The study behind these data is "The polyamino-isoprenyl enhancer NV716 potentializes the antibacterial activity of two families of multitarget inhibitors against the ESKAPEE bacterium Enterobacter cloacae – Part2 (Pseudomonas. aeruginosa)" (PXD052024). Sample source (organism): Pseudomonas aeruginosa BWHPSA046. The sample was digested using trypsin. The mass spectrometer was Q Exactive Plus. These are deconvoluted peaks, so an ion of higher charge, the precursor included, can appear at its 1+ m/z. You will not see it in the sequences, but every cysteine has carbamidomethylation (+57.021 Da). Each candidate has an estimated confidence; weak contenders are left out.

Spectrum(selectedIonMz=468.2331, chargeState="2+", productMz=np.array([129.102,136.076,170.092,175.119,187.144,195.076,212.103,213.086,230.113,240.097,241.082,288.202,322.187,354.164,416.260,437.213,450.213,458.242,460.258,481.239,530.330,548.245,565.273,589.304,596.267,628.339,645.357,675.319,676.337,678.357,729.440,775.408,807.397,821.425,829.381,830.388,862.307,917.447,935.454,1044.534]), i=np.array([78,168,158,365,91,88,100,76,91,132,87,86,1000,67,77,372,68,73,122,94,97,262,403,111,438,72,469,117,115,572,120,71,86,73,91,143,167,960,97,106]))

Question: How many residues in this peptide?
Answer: A total of 7 residues.

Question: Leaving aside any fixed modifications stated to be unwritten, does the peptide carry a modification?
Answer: No modifications to list.

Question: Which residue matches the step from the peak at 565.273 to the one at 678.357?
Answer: Spacing 113.084 -> leucine or isoleucine (L/I), residue mass 113.084.

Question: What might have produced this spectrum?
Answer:
  QELQDFR, 99%

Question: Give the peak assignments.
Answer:
ion	m/z
y1	175.119
a2	230.113
b2-18	240.097
b2-17	241.082
y2	322.187
b3-17	354.164
y3	437.213
b4-18	481.239
y4-17	548.245
y4	565.273
b5-18	596.267
y5	678.357
y6	807.397
parent	935.454